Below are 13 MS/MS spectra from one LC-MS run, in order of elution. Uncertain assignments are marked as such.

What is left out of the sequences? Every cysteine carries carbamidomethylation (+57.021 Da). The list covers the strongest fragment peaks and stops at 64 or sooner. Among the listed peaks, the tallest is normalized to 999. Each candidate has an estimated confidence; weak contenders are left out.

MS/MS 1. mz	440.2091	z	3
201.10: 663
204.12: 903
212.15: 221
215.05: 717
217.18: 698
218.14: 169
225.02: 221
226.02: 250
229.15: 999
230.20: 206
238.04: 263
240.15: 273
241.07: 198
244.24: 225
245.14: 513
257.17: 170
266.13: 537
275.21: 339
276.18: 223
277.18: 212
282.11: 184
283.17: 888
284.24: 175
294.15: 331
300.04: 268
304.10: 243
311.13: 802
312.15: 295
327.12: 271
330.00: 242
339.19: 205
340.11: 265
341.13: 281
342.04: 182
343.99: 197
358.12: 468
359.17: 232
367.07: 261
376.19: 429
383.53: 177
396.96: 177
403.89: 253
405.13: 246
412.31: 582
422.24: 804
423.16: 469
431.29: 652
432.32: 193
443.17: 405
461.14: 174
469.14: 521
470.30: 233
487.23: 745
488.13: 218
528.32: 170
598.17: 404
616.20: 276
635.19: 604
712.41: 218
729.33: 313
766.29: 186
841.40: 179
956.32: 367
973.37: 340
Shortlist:
* IDVDENQETAGK | 90%
Mass error: +0.5 ppm | Share of listed intensity explained: 17% | Organism: Bacillus subtilis | Residues whose order the peaks leave open: I1-D2, V3-D4, E5-E8, G11-K12
Annotation: {"a(2)": 201.10, "y(2)": 204.12, "b(2)": 229.15, "y(3)-H2O": 257.17, "y(3)": 275.21, "y(4)": 376.19, "b(4)": 443.17}

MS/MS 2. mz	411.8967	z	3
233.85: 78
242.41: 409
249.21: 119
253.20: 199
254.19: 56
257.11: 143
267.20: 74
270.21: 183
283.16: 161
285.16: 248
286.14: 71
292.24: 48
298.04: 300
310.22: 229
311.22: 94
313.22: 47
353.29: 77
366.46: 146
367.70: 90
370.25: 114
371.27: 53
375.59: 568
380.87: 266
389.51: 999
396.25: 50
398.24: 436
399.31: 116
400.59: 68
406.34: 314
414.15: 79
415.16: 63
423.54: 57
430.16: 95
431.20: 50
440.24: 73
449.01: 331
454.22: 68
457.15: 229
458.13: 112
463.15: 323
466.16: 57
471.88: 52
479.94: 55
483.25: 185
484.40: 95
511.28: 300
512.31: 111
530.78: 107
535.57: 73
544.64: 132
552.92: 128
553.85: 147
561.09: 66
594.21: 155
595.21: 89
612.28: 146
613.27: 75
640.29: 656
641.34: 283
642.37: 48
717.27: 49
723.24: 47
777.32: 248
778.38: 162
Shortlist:
* LRQIEHFYK | 99%
Mass error: +1.4 ppm | Share of listed intensity explained: 43% | Organism: Bacillus subtilis | Residues whose order the peaks leave open: L1-R2, Y8-K9
Annotation: {"b(2)": 270.21, "y(2)": 310.22, "a(3)": 370.25, "b(6)++": 389.51, "b(3)": 398.24, "b(3) 13C": 399.31, "y(3)": 457.15, "b(7)++": 463.15, "b(4)": 511.28, "b(4) 13C": 512.31, "y(4)": 594.21, "b(5)": 640.29, "b(5) 13C": 641.34, "y(5)": 723.24, "b(6)": 777.32, "b(6) 13C": 778.38}

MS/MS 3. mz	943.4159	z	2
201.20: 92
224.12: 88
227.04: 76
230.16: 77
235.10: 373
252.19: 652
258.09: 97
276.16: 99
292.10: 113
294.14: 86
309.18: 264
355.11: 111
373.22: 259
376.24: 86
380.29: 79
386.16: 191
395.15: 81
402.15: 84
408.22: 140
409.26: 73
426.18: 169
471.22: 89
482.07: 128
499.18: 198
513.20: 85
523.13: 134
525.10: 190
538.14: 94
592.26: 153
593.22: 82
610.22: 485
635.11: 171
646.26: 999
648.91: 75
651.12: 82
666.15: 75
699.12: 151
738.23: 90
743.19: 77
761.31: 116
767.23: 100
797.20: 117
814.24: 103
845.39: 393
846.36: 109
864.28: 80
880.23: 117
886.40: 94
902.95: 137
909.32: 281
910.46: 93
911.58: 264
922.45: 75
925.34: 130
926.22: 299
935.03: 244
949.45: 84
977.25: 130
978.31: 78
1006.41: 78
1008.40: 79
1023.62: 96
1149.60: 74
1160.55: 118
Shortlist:
* NHGVDSGFYPLGSCTM[+15.9949]K | 99%
Mass error: +2.0 ppm | Share of listed intensity explained: 37% | Organism: Bacillus subtilis | Residues whose order the peaks leave open: G7-F8, P10-L11, G12-S13, M16-K17
Annotation: {"a(2)": 224.12, "b(2)-NH3": 235.10, "b(2)": 252.19, "y(2)-H2O": 276.16, "b(3)-NH3": 292.10, "y(2)": 294.14, "b(3)": 309.18, "a(4)": 380.29, "y(3)": 395.15, "b(4)": 408.22, "b(5)": 523.13, "b(6)-H2O": 592.26, "b(6)": 610.22, "b(13)++": 666.15, "y(6)": 699.12, "b(8)": 814.24, "y(16)++": 886.40, "y(8)": 909.32, "y(8) 13C": 910.46, "b(9)": 977.25, "b(9) 13C": 978.31}

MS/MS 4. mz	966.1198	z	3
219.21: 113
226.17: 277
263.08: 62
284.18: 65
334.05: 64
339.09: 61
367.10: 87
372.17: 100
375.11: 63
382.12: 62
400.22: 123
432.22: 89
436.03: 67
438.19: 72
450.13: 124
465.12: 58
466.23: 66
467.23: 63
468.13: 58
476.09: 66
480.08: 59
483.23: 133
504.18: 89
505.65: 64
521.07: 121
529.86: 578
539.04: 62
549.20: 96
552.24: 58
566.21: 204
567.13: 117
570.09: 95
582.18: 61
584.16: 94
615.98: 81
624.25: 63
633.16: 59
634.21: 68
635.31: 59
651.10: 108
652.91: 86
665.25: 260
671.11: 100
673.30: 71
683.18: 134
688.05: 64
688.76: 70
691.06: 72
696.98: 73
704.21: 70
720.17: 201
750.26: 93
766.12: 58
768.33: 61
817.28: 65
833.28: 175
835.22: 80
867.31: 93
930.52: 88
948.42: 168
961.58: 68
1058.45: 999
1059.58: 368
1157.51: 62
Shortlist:
* AFDGDKGPNTGGM[+15.9949]GAYSPVPQISEETVR | 99%
Mass error: +1.1 ppm | Share of listed intensity explained: 41% | Organism: Bacillus subtilis | Residues whose order the peaks leave open: A1-F2, G4-K6, P8-A15, Y16-P18, T26-R28
Annotation: {"b(2)": 219.21, "b(3)": 334.05, "y(3)": 375.11, "y(4)": 504.18, "y(9)++": 529.86, "y(5)": 633.16, "b(6)": 634.21, "b(7)-H2O": 673.30, "b(7)": 691.06, "b(15)++": 696.98, "y(6)": 720.17, "y(7)": 833.28, "y(8)": 961.58, "y(9)": 1058.45, "y(9) 13C": 1059.58, "y(10)": 1157.51}

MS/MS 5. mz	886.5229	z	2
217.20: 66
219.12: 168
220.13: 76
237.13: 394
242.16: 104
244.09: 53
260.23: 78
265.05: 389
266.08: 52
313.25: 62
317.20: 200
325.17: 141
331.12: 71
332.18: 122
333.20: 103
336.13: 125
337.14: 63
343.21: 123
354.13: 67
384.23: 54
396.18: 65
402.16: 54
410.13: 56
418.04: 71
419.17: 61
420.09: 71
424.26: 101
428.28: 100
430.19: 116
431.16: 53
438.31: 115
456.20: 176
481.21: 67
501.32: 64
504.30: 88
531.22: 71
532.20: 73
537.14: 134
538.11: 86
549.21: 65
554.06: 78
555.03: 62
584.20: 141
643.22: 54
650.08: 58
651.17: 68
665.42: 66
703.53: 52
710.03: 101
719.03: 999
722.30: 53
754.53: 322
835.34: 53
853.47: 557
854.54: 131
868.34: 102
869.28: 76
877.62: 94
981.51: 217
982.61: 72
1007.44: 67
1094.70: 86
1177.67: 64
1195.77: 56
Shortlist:
* TYAPGSTIKPIAAAIGIK | 99%
Mass error: +3.9 ppm | Share of listed intensity explained: 55% | Organism: Bacillus subtilis | Residues whose order the peaks leave open: T1-Y2, P4-S6, P10-I11, I17-K18
Annotation: {"a(2)": 237.13, "y(2)-H2O": 242.16, "y(2)": 260.23, "b(2)": 265.05, "y(3)": 317.20, "b(3)": 336.13, "y(4)": 430.19, "y(5)": 501.32, "a(6)": 549.21, "y(7)": 643.22, "y(15)-H2O++": 710.03, "y(15)++": 719.03, "y(16)++": 754.53, "y(9)": 853.47, "y(9) 13C": 854.54, "prec-H2O++": 877.62, "y(10)": 981.51, "y(10) 13C": 982.61, "y(11)": 1094.70, "y(12)-H2O": 1177.67, "y(12)": 1195.77}

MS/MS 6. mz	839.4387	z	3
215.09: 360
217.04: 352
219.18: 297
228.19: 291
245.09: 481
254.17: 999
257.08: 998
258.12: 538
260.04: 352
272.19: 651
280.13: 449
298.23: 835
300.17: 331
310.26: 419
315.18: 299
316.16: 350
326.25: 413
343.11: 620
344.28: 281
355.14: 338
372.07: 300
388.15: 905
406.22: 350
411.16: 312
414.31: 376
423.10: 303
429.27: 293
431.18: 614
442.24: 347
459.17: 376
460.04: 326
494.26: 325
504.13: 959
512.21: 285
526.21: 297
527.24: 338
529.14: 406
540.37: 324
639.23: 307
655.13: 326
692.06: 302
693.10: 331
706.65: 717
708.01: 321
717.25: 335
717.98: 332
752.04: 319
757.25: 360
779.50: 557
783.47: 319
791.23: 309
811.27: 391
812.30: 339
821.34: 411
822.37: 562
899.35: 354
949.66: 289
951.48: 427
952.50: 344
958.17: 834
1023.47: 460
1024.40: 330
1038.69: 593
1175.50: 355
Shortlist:
* ASIAVCPGSFDPVTYGHLDIIKR | 90%
Mass error: +2.0 ppm | Share of listed intensity explained: 20% | Organism: Bacillus subtilis | Residues whose order the peaks leave open: A1-I3, P7-D11, P12-Y15, G16-H17, L18-D19, I20-R23
Annotation: {"b(3)": 272.19, "a(4)": 315.18, "b(4)": 343.11, "b(5)": 442.24, "y(4)-NH3": 512.21, "y(4)": 529.14, "y(17)+++": 639.23, "y(12)++": 706.65, "y(6)": 757.25, "b(15)++": 783.47, "y(8)": 951.48, "y(17)++": 958.17}

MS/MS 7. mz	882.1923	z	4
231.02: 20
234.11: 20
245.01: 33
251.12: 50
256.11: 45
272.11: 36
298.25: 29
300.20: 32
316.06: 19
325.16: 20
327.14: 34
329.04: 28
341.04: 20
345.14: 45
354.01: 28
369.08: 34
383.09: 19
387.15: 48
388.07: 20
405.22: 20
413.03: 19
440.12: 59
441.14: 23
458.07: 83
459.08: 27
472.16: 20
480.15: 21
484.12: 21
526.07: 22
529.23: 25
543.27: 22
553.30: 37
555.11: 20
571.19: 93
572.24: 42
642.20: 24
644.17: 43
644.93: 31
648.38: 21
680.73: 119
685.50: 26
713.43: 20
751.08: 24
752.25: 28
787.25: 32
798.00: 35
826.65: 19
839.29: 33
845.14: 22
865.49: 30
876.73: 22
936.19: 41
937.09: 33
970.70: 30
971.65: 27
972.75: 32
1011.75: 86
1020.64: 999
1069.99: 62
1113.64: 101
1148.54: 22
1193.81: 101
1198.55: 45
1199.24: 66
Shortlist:
* ALDSAIIAAADECSVPAGGALAVDRHEFAASVTNR | 98%
Mass error: +2.4 ppm | Share of listed intensity explained: 22% | Organism: Bacillus subtilis | Residues whose order the peaks leave open: A1-D3, I7-V15, P16-E27, F28-R35
Annotation: {"b(3)": 300.20, "b(4)-H2O": 369.08, "b(4)": 387.15, "b(5)-H2O": 440.12, "b(5)-H2O 13C": 441.14, "b(5)": 458.07, "b(5) 13C": 459.08, "b(6)-H2O": 553.30, "b(6)": 571.19, "b(6) 13C": 572.24, "y(20)+++": 680.73, "y(8)": 865.49, "y(20)-NH3++": 1011.75}

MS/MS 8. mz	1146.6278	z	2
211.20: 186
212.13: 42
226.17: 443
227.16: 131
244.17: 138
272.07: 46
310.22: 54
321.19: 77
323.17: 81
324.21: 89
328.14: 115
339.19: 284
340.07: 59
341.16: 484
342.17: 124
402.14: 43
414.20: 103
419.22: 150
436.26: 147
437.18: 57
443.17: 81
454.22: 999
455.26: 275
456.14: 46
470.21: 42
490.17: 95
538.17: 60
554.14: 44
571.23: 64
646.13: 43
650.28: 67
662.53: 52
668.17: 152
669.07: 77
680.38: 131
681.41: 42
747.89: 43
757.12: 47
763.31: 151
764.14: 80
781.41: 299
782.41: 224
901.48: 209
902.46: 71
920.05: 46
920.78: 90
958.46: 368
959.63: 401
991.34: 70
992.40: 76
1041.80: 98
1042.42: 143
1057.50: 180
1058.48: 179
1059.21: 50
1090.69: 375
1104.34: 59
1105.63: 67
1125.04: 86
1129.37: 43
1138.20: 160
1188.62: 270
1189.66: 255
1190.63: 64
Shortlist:
* LPKDPETPIIMVGPGTGVAPFR | 99%
Mass error: +2.7 ppm | Share of listed intensity explained: 48% | Residues whose order the peaks leave open: L1-P2, P5-E6, P8-I10, P14-V18, P20-R22
Annotation: {"b(2)": 211.20, "b(3)-H2O": 321.19, "b(3)": 339.19, "y(3)-NH3": 402.14, "y(3)": 419.22, "b(4)-H2O": 436.26, "b(4)": 454.22, "b(4) 13C": 455.26, "y(4)": 490.17, "y(5)-H2O": 571.23, "b(6)": 680.38, "b(6) 13C": 681.41, "b(7)-H2O": 763.31, "b(7)-H2O 13C": 764.14, "b(7)": 781.41, "y(9)": 901.48, "y(9) 13C": 902.46, "y(18)++": 920.05, "y(10)": 958.46, "y(20)++": 1041.80, "y(11)": 1057.50, "y(12)": 1188.62, "y(12) 13C": 1189.66}

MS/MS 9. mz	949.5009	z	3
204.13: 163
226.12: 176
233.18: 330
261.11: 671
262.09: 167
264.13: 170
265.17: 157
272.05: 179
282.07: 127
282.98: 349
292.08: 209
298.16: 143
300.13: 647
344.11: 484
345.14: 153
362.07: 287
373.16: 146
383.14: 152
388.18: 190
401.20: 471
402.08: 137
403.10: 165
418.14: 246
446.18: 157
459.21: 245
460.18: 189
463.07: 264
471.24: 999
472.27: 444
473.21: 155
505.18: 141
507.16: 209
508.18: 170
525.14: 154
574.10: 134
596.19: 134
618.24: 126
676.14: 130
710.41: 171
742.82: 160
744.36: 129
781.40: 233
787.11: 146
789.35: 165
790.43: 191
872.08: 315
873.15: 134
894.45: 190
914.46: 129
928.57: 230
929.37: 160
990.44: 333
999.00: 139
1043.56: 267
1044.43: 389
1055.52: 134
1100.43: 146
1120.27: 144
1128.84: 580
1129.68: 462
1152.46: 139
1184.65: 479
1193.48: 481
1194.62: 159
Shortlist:
* GNQYQGITEIGIEHLDLALANHAQIK | 99%
Mass error: +3.0 ppm | Share of listed intensity explained: 34% | Organism: Bacillus subtilis | Residues whose order the peaks leave open: G1-Q3, T8-E9, G11-I12, E13-L15, D16-A18, Q24-K26
Annotation: {"a(3)": 272.05, "b(3)-H2O": 282.07, "b(3)-NH3": 282.98, "b(3)": 300.13, "y(3)": 388.18, "b(4)-NH3": 446.18, "y(4)": 459.21, "b(4)": 463.07, "y(14)+++": 525.14, "b(5)-NH3": 574.10, "y(5)": 596.19, "y(6)": 710.41, "y(7)": 781.40, "y(14)++": 787.11, "y(16)++": 872.08, "y(8)": 894.45, "y(17)++": 928.57, "y(19)++": 1043.56, "y(20)++": 1100.43, "y(21)++": 1128.84, "y(11)": 1193.48}

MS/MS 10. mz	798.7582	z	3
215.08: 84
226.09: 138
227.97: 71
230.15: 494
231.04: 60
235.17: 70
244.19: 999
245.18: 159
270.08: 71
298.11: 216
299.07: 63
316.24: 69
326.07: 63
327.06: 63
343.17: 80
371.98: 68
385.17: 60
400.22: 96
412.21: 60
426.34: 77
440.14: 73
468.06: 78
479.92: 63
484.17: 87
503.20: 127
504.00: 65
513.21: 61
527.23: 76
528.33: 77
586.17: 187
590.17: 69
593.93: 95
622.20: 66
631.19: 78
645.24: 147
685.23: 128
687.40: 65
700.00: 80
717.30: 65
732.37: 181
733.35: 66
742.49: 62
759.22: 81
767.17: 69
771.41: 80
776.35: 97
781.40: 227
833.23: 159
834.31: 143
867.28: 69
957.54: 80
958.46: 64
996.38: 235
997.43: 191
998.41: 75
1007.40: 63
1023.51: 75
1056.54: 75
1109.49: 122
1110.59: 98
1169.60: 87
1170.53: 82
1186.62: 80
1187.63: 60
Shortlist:
* TQPLSPLNTAYVIYTSGSTGVPK | 99%
Mass error: +2.1 ppm | Share of listed intensity explained: 53% | Organism: Bacillus subtilis | Residues whose order the peaks leave open: T1-Q2, P6-A10, G17-T19, P22-K23
Annotation: {"y(2)-H2O": 226.09, "b(2)": 230.15, "y(2)": 244.19, "b(3)": 327.06, "y(3)": 343.17, "y(4)": 400.22, "b(4)": 440.14, "y(5)-NH3": 484.17, "b(5)": 527.23, "b(11)++": 593.93, "y(7)": 645.24, "b(13)++": 700.00, "y(8)": 732.37, "y(8) 13C": 733.35, "b(14)++": 781.40, "y(9)": 833.23, "y(10)": 996.38, "y(10) 13C": 997.43, "b(10)": 1023.51, "y(11)": 1109.49, "y(11) 13C": 1110.59, "b(11)": 1186.62, "b(11) 13C": 1187.63}

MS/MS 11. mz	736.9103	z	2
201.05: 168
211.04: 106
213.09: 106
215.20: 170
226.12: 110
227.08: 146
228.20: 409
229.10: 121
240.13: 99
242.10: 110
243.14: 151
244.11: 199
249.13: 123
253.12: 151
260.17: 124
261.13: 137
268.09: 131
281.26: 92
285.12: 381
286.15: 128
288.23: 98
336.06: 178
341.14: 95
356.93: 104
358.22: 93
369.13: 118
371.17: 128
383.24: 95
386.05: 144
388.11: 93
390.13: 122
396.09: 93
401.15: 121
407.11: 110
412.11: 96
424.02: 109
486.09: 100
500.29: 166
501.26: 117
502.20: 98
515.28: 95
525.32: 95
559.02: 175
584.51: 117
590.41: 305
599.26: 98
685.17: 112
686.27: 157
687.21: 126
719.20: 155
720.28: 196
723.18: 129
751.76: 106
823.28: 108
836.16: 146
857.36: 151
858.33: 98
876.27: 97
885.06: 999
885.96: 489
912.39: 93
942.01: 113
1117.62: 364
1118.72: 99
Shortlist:
* GMEKAVAVAIENLK | 55%
Annotation: {"y(2)-H2O": 242.10, "y(2)-NH3": 243.14, "y(2)": 260.17, "b(5)-NH3": 500.29, "b(6)-NH3 or y(5)-NH3": 599.26, "b(9) or y(8)": 857.36}

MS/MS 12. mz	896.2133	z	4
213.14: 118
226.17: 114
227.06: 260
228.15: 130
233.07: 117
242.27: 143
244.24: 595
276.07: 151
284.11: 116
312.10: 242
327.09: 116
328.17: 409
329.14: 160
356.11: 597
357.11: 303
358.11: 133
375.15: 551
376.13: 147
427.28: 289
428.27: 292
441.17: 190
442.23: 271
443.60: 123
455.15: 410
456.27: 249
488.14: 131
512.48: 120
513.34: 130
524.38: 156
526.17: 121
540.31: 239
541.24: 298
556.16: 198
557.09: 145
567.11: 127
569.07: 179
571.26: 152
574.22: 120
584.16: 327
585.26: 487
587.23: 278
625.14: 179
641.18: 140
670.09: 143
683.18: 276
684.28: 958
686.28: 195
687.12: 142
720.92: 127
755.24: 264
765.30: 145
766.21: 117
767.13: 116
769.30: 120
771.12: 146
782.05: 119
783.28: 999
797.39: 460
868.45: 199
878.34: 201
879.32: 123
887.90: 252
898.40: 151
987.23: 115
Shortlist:
* CDVIVVPYNITAEEVLQLKPDGIMLSNGPGDPK | 90%
Mass error: +2.3 ppm | Share of listed intensity explained: 30% | Organism: Bacillus subtilis | Residues whose order the peaks leave open: C1-D2, Y8-S26, N27-G28, P29-D31, P32-K33
Annotation: {"y(2)-NH3": 227.06, "y(2)": 244.24, "b(2)": 276.07, "b(3)": 375.15, "b(3) 13C": 376.13, "b(4)": 488.14, "y(5)": 513.34, "b(5)": 587.23, "y(7)": 684.28, "b(6)": 686.28, "b(7)-H2O": 765.30, "b(7)": 783.28}

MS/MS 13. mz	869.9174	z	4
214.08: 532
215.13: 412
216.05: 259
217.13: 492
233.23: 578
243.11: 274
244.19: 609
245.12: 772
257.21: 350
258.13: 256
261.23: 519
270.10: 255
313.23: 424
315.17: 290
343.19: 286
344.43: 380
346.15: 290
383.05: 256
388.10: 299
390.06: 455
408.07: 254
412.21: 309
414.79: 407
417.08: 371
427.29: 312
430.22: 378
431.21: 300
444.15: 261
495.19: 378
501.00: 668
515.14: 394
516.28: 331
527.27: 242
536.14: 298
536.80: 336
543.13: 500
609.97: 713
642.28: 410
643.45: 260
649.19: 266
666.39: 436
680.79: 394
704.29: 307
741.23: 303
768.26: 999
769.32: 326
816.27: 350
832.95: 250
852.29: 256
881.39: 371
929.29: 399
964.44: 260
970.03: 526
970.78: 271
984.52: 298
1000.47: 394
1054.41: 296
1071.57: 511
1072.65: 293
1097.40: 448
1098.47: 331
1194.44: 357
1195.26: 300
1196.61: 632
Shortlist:
* VGSAEETAALAAFLASEEASYITGQQISADGGSM[+15.9949]K | 90%
Mass error: +3.0 ppm | Share of listed intensity explained: 27% | Organism: Bacillus subtilis | Residues whose order the peaks leave open: V1-S3, E6-A9, F13-T23, G24-Q26, S28-D30, G31-K35
Annotation: {"b(3)": 244.19, "b(4)": 315.17, "b(5)": 444.15, "y(5)": 495.19, "y(6) or b(13)++": 609.97, "y(8)": 768.26, "y(8) 13C": 769.32, "b(9)": 816.27, "y(9)": 881.39, "b(10)": 929.29, "b(11)": 1000.47, "b(12)": 1071.57, "b(12) 13C": 1072.65, "y(12)": 1194.44, "y(12) 13C": 1195.26}

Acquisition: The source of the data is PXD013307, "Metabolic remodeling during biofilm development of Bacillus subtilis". The sample under study is from Bacillus subtilis subsp. subtilis NCIB 3610 = ATCC 6051 = DSM 10. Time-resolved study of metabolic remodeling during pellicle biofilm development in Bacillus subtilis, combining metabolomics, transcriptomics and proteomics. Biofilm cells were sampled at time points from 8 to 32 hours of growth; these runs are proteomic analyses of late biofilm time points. Sample details: strain: NCIB 3610; material: pellicle biofilm cells; time: 28 h. Peptides were generated by digestion with trypsin. The data were collected using HCD fragmentation. Expect fragment mass errors of up to 0.5 m/z.